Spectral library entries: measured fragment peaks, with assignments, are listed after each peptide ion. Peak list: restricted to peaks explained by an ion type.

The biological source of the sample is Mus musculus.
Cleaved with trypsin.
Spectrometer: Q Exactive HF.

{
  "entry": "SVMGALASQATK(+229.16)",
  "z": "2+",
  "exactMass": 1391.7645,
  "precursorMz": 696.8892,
  "mz_array": [157.134, 159.113, 169.097, 185.129, 187.108, 189.069, 198.087, 203.121, 216.098, 230.170, 231.116, 242.150, 260.106, 287.135, 300.137, 313.187, 357.159, 373.190, 375.170, 376.276, 428.196, 477.323, 530.350, 548.361, 658.409, 659.392, 676.419, 745.442, 763.451, 816.478, 834.488, 947.574, 1075.632],
  "intensity_array": [8, 39, 4, 17, 20, 26, 6, 5, 13, 100, 4, 16, 43, 5, 10, 7, 26, 5, 5, 58, 18, 64, 5, 57, 6, 14, 16, 5, 60, 6, 36, 15, 5],
  "ann": ["AL-CO internal", "a2", "b2-H2O", "AL internal", "b2", "MG internal", "SQ-H2O internal", "VM-CO internal", "SQ internal", "intact tag", "VM internal", "GAL internal", "MGA internal", "ASQ internal", "b3-H2O", "GALA internal", "b4-H2O", "MGAL internal", "b4", "y1", "b5-H2O", "y2", "y3-H2O", "y3", "y4-H2O", "y4-NH3", "y4", "y5-H2O", "y5", "y6-H2O", "y6", "y7", "y9"]
}
Est. probability: 99%

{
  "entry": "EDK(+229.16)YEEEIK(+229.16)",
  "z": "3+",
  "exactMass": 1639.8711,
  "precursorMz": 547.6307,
  "mz_array": [136.076, 217.082, 227.066, 230.170, 231.097, 241.082, 245.076, 259.092, 265.118, 293.113, 359.249, 376.275, 473.292, 489.359, 493.333, 521.328, 574.339, 584.323, 600.391, 602.334, 618.402, 636.355, 650.371, 729.434, 737.403, 747.387, 747.444, 765.396, 858.475, 876.430, 876.487, 894.439],
  "intensity_array": [69, 4, 7, 100, 4, 10, 2, 4, 4, 5, 3, 65, 6, 27, 5, 4, 5, 21, 6, 25, 14, 3, 2, 5, 5, 4, 12, 3, 2, 3, 2, 2],
  "ann": ["imm Y", "a2", "b2-H2O", "intact tag", "EE-CO internal", "EE-H2O internal", "b2", "EE internal", "YE-CO internal", "YE internal", "y1-NH3", "y1", "DK(+229.16) internal", "y2", "K(+229.16)Y-CO internal", "K(+229.16)Y internal", "a3", "b3-H2O", "y3-H2O", "b3", "y3", "DK(+229.16)Y internal", "K(+229.16)YE internal", "y4-H2O", "a4", "b4-H2O", "y4", "b4", "y5-H2O", "b5-H2O", "y5", "b5"]
}
Est. probability: 99%